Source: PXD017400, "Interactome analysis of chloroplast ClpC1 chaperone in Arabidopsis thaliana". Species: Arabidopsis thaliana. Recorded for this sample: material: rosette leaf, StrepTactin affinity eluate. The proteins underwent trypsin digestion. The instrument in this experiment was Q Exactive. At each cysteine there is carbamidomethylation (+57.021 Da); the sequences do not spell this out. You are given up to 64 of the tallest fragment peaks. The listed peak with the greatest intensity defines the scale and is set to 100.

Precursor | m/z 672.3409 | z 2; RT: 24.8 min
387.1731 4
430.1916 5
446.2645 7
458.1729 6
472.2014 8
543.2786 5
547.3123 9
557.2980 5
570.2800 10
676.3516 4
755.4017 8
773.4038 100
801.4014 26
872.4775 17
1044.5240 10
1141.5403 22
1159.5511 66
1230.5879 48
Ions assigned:
446.2645 → y4+
472.2014 → b5+
547.3123 → y5+
570.2800 → internal PETIE
676.3516 → y6+
755.4017 → y7-H2O+
773.4038 → y7+
872.4775 → y8+
1044.5240 → y10+
1141.5403 → y11-H2O+
1159.5511 → y11+
1230.5879 → y12+
Best hit: IAS[Formyl]GDVPETIEGK
Reliability: good
Mods: formylation on S3
Chemical formula: C57H94N14O23
Calculated monoisotopic mass: 1342.6616 Da
Matched intensity: 86%
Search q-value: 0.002